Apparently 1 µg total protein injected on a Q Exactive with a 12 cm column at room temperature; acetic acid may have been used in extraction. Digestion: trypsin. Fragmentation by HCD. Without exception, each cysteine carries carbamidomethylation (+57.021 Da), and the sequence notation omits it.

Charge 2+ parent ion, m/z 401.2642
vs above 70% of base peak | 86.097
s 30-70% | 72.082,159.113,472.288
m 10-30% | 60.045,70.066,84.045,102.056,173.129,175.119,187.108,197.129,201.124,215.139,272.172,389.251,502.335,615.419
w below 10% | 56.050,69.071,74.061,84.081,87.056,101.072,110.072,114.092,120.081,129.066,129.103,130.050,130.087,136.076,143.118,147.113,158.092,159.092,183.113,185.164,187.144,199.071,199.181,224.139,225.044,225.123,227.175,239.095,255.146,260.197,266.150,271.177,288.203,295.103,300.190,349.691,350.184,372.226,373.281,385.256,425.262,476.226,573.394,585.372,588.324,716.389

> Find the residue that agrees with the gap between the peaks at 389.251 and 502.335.
The gap is 113.084, which matches leucine or isoleucine (L/I), residue mass 113.084.

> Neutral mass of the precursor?
800.514 Da, i.e. (m/z − 1.00728) × 2.

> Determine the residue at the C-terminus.
Arginine, symbol R.

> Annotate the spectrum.
175.119 y1 +R, 288.203 y2 +I, 389.251 y3 +T, 502.335 y4 +L, 615.419 y5 +L, 187.108 b2 +SV, 300.190 b3 +L, 158.092 y1-NH3, 271.177 y2-NH3, 372.226 y3-NH3, 60.045 a1, 159.113 a2, 187.144 internal-LT-CO, 197.129 internal-LT-H2O, 199.181 internal-LL-CO, 215.139 internal-LT, 227.175 internal-LL, 72.082 Imm-V, 74.061 Imm-T, 86.097 Imm-L/I

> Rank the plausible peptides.
SVLLTIR
Match probability: 0.95

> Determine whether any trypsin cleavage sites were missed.
No missed sites.